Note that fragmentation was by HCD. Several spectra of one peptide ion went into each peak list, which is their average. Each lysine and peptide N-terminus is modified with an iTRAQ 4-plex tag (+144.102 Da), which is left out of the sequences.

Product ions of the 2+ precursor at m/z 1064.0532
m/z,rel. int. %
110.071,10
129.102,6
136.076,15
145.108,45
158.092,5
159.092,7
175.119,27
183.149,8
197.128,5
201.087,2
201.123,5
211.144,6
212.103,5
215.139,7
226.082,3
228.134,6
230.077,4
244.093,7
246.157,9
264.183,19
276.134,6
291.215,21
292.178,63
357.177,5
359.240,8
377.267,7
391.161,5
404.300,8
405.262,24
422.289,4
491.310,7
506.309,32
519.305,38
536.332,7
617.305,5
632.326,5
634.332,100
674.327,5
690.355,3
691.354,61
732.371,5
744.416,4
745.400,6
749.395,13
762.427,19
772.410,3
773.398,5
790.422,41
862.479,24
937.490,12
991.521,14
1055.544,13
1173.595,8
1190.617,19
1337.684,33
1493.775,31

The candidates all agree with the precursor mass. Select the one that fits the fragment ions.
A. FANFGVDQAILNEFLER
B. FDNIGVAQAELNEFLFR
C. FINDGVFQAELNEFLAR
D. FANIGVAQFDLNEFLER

Result: C, FINDGVFQAELNEFLAR. Matched b and y ions by option: 3 for A, 7 for B, 17 for C and 3 for D.

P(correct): 0.99
Peaks accounted for:
145.108: tag ion
158.092: y1-NH3
175.119: y1
201.087: internal AE
226.082: internal NE-H2O
228.134: internal IN
230.077: internal ND
244.093: internal NE
246.157: y2
264.183: a1
276.134: internal FQ
292.178: b1
357.177: internal ELN
359.240: y3
377.267: a2
391.161: internal NEF
405.262: b2
491.310: a3
506.309: y4
519.305: b3
617.305: b4-NH3
634.332: b4
674.327: b5-NH3
691.354: b5
732.371: y6-NH3
749.395: y6
762.427: a6
772.410: b6-H2O
773.398: b6-NH3
790.422: b6
862.479: y7
937.490: b7
991.521: y8
1055.544: p-NH3++
1173.595: y10-NH3
1190.617: y10
1337.684: y11
1493.775: y13